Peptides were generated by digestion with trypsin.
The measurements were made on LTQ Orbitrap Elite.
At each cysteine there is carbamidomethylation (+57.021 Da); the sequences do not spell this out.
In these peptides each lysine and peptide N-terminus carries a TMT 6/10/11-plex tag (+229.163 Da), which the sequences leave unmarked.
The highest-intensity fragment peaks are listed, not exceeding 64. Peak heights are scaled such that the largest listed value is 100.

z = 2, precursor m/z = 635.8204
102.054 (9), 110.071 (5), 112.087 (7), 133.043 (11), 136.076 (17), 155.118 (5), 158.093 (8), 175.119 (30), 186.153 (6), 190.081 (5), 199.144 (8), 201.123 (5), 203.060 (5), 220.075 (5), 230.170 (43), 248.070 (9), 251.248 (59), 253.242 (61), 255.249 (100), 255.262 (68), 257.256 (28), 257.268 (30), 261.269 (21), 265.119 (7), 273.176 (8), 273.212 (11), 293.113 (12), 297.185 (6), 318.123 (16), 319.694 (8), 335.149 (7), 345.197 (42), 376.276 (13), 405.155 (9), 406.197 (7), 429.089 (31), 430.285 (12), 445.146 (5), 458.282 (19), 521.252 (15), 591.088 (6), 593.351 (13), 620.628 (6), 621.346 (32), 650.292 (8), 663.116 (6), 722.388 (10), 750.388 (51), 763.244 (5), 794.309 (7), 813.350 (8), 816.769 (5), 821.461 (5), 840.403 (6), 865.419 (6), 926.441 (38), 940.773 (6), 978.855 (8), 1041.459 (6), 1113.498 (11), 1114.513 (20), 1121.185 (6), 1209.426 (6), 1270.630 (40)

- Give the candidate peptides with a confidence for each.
  DLYEVSCR
Estimated confidence: 0.99

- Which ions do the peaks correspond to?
  175.119 is y1, 335.149 is y2, 521.252 is y4, 650.292 is y5, 813.350 is y6, 926.441 is y7, 345.197 is b1, 458.282 is b2, 621.346 is b3, 750.388 is b4, 158.093 is y1-NH3, 318.123 is y2-NH3, 405.155 is y3-NH3, 430.285 is a2, 593.351 is a3, 722.388 is a4, 1270.630 is p, 406.197 is int LYE, 102.054 is imm E, 112.087 is imm R-NH3, 133.043 is imm C(cam), 136.076 is imm Y, 230.170 is cleaved tag

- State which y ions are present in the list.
  y1, y2, y4, y5, y6 and y7.

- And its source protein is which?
  Galactokinase (A0A3Q2GA27), residues 317 to 324.

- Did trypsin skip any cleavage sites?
  Count: 0.

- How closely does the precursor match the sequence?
  The m/z should be 635.8186 in theory, so the error is +2.8 ppm.